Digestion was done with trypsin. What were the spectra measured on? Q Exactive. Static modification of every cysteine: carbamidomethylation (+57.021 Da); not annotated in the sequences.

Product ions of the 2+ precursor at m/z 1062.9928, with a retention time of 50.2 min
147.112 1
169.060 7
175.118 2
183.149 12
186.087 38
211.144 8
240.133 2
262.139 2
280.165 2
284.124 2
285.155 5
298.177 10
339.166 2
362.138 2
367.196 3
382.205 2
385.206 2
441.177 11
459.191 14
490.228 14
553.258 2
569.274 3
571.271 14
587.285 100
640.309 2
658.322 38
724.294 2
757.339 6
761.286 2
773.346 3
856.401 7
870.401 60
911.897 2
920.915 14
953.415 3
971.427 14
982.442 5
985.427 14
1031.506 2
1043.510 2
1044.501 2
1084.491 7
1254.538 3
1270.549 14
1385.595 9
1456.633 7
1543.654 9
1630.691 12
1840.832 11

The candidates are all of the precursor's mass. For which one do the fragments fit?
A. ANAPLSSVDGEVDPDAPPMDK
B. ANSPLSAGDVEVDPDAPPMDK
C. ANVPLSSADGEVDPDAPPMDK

Answer: C

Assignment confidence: near certain
Peak labels: y1 147.112 | y2 262.139 | y4 490.228 | y5 587.285 | y6 658.322 | y7 773.346 | y8 870.401 | y9 985.427 | y10 1084.491 | y12 1270.549 | y13 1385.595 | y14 1456.633 | y15 1543.654 | y16 1630.691 | y18 1840.832 | y18++ 920.915 | b2 186.087 | b3 285.155 | b4 382.205 | y5-H2O 569.274 | y6-H2O 640.309 | y18-H2O++ 911.897 | b2-NH3 169.060 | internal-PL-CO 183.149 | internal-PL 211.144 | internal-PLS-H2O 280.165 | internal-PDA 284.124 | internal-PLS 298.177 | internal-PLSS 385.206 | internal-PPMD 441.177 | internal-PLSSAD 571.271